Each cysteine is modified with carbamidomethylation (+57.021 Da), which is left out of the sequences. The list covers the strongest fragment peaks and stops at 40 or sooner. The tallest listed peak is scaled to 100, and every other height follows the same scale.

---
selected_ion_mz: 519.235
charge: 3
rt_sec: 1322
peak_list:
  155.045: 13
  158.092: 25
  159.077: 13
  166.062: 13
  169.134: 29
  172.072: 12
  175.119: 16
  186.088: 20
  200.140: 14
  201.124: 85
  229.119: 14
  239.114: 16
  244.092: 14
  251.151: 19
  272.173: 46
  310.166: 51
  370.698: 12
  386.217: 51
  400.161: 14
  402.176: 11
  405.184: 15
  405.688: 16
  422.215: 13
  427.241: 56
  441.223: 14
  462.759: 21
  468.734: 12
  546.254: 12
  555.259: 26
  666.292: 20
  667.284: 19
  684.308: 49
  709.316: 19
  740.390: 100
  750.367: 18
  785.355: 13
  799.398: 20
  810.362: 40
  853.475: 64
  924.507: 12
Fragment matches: 441.22: y3 +MYK | 555.26: y4 +N | 785.36: y6 +TE | 172.07: b2 +GN | 422.22: b4 +IH | 684.31: b6 +FD | 155.05: b2-NH3 | 405.18: b4-NH3 | 666.29: b6-H2O | 667.28: b6-NH3
Ranking:
- GNIHFDSTENMYK 99%
Molecular formula: C67H98N18O23S
Matched intensity: 19%
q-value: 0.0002
Measured neutral mass: 1554.683 Da

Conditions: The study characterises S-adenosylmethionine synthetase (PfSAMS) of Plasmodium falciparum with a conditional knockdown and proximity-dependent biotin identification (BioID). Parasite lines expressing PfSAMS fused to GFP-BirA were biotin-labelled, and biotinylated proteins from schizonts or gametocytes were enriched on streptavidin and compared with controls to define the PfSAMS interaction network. Experimental condition: organism: Plasmodium falciparum; strain: NF54; extract: streptavidin pull-down of biotinylated proteins; method: nanoLC-MS/MS Orbitrap Exploris 480 DDA positive mode. Digestion was done with trypsin. MS2 fragmentation method: HCD.